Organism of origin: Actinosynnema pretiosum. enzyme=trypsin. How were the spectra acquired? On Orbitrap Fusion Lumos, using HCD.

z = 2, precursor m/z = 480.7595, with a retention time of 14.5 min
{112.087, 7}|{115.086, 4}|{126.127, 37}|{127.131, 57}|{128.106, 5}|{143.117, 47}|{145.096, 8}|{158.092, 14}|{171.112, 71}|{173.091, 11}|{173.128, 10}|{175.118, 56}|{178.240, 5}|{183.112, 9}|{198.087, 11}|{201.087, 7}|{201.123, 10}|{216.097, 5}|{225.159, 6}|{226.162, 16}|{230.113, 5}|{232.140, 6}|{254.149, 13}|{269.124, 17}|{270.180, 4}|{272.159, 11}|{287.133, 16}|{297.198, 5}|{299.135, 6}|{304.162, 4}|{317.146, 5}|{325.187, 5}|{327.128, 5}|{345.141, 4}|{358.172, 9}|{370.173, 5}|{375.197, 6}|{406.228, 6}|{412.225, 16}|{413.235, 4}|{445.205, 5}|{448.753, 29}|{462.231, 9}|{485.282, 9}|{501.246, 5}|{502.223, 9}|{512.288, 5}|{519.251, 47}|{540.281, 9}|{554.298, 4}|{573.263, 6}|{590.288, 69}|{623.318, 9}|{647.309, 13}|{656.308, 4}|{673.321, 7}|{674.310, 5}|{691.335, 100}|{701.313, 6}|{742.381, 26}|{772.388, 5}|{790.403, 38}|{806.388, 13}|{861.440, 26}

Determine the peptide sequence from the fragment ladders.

From precursor m/z 480.7595 and charge 2+, the neutral mass comes to 959.504 Da.

Reading the y ions from the C-terminus, with water plus a proton (19.018) as the start:
y1 175.118: +156.100 = R
y2 304.162: +129.044 = E
y3 375.197: +71.035 = A
y4 462.231: +87.034 = S
y5 519.251: +57.020 = G
y6 590.288: +71.037 = A
y7 691.335: +101.047 = T
y8 790.403: +99.068 = V
y9 861.440: +71.037 = A
Final y -> MH+: 99.07 = V

b ions, from the N-terminus, starting at a proton (1.007):
b2 171.112: +170.105 = possibly A + V, or G + L/I (order not shown)
b3 270.180: +99.068 = V

Matched to VAVTAGSAER, 959.504 Da calc.

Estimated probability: 0.99
Peak annotations:
  112.087 immonium R-NH3
  143.117 a2
  145.096 internal-TA-CO
  158.092 y1-NH3
  171.112 b2
  173.091 internal-TA
  173.128 internal-VT-CO
  175.118 y1
  183.112 internal-VT-H2O
  198.087 internal-AGS-H2O
  201.087 internal-AE
  201.123 internal-VT
  216.097 internal-AGS
  230.113 internal-TAG
  254.149 internal-AVT-H2O
  270.180 b3
  272.159 internal-AVT
  287.133 y2-NH3
  304.162 y2
  317.146 internal-TAGS
  345.141 internal-GSAE
  358.172 y3-NH3
  375.197 y3
  445.205 y4-NH3
  462.231 y4
  501.246 y5-H2O
  502.223 y5-NH3
  519.251 y5
  573.263 y6-NH3
  590.288 y6
  673.321 y7-H2O
  674.310 y7-NH3
  691.335 y7
  772.388 y8-H2O
  790.403 y8
  861.440 y9